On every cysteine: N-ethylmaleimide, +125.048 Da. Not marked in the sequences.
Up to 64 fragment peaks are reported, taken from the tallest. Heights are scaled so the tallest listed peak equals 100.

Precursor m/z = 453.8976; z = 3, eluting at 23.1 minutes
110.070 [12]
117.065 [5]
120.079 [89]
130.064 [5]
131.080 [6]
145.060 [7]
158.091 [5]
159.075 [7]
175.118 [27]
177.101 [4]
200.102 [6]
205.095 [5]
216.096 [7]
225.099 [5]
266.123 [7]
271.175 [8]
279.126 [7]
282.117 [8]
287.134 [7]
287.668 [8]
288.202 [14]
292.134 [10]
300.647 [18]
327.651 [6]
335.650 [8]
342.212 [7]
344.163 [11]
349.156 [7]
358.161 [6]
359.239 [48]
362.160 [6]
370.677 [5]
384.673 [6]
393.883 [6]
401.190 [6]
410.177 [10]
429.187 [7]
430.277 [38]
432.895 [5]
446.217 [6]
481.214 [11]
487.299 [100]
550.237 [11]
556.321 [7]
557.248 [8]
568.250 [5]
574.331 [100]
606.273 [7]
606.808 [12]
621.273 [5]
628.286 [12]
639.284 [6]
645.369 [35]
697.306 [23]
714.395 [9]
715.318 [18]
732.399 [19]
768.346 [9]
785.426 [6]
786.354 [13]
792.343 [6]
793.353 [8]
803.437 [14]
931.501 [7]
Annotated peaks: 175.118 = y1 +R, 288.202 = y2 +L, 359.239 = y3 +A, 430.277 = y4 +A, 487.299 = y5 +G, 574.331 = y6 +S, 287.668 = y6++, 645.369 = y7 +A, 732.399 = y8 +S, 803.437 = y9 +A, 931.501 = y10 +Q, 606.808 = y13++ +GSH, 205.095 = b2 +FG, 292.134 = b3 +S, 429.187 = b4 +H, 557.248 = b5 +Q, 279.126 = b5++, 628.286 = b6 +A, 715.318 = b7 +S, 358.161 = b7++, 786.354 = b8 +A, 158.091 = y1-NH3, 271.175 = y2-NH3, 342.212 = y3-NH3, 556.321 = y6-H2O, 714.395 = y8-H2O, 785.426 = y9-H2O, 697.306 = b7-H2O, 349.156 = b7-H2O++, 768.346 = b8-H2O, 384.673 = b8-H2O++, 177.101 = a2, 401.190 = a4, 117.065 = int(GS-CO), 131.080 = int(AS-CO), 145.060 = int(GS), 159.075 = int(AS), 200.102 = int(QA), 216.096 = int(ASG), 225.099 = int(SH), 266.123 = int(HQ), 282.117 = int(GSH), 287.134 = int(QAS), 410.177 = int(GSHQ), 110.070 = Imm-H, 120.079 = Imm-F
Proposed peptide: FGSHQASASGAALR (confidence 99%)
Formula: C57H90N20O19
Theoretical neutral mass: 1358.6691 Da
Intensity explained: 85%
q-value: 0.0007
Neutral mass: 1358.671 Da
Residues whose order the peaks leave open: none

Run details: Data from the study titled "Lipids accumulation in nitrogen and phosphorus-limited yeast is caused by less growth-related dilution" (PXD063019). Species in the dataset: Yarrowia lipolytica and Rhodotorula toruloides. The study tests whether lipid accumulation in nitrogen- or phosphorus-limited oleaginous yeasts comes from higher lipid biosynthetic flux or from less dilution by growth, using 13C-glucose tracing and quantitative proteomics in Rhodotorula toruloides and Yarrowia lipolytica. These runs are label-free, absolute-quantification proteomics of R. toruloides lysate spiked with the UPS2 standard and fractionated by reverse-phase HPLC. Sample conditions: strain: IFO0880; material: cells; method: label-free data-dependent acquisition, Orbitrap Fusion Lumos. The enzyme used for digestion was trypsin. Dissociation method: HCD.